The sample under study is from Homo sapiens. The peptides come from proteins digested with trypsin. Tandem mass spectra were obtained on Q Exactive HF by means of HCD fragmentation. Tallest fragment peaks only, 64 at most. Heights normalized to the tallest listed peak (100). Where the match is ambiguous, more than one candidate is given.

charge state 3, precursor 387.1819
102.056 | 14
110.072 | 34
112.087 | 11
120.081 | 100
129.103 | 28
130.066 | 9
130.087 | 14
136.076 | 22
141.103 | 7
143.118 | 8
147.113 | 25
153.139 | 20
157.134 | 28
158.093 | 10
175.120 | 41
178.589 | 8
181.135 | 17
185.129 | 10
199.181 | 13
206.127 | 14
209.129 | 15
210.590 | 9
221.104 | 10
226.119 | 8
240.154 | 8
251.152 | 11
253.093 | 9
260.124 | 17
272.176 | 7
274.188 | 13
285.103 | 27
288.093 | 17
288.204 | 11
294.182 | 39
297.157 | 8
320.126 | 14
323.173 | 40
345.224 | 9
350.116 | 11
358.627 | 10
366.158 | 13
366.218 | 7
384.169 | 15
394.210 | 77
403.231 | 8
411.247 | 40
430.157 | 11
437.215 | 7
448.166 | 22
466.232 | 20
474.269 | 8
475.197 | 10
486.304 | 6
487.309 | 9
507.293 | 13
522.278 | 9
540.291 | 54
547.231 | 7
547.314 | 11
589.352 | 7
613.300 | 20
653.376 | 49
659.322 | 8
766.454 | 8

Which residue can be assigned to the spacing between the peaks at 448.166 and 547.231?
Peak-to-peak difference 99.065; matches valine (V), residue mass 99.068.

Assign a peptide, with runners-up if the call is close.
1. HM[Oxidation]YVFGDFK - 99%

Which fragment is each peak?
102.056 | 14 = ?
110.072 | 34 = imm. H
112.087 | 11 = ?
120.081 | 100 = imm. F
129.103 | 28 = y_1-H2O
130.066 | 9 = ?
130.087 | 14 = y_1-NH3
136.076 | 22 = imm. Y
141.103 | 7 = ?
143.118 | 8 = ?
147.113 | 25 = y_1
153.139 | 20 = ?
157.134 | 28 = ?
158.093 | 10 = ?
175.120 | 41 = ?
178.589 | 8 = ?
181.135 | 17 = ?
185.129 | 10 = ?
199.181 | 13 = ?
206.127 | 14 = ?
209.129 | 15 = ?
210.590 | 9 = ?
221.104 | 10 = b_2-CH4SO
226.119 | 8 = ?
240.154 | 8 = ?
251.152 | 11 = ?
253.093 | 9 = ?
260.124 | 17 = ?
272.176 | 7 = ?
274.188 | 13 = ?
285.103 | 27 = b_2
288.093 | 17 = ?
288.204 | 11 = ?
294.182 | 39 = y_2
297.157 | 8 = ?
320.126 | 14 = int. FGD
323.173 | 40 = ?
345.224 | 9 = ?
350.116 | 11 = ?
358.627 | 10 = ?
366.158 | 13 = ?
366.218 | 7 = ?
384.169 | 15 = b_3-CH4SO
394.210 | 77 = ?
403.231 | 8 = ?
411.247 | 40 = ?
430.157 | 11 = b_3-H2O
437.215 | 7 = ?
448.166 | 22 = b_3
466.232 | 20 = y_4
474.269 | 8 = ?
475.197 | 10 = ?
486.304 | 6 = ?
487.309 | 9 = ?
507.293 | 13 = ?
522.278 | 9 = ?
540.291 | 54 = ?
547.231 | 7 = b_4
547.314 | 11 = ?
589.352 | 7 = ?
613.300 | 20 = y_5
653.376 | 49 = ?
659.322 | 8 = ?
766.454 | 8 = ?

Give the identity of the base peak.
The identity of the m/z 120.081 peak is imm. F: the immonium ion of phenylalanine.

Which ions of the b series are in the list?
b2, b3 and b4.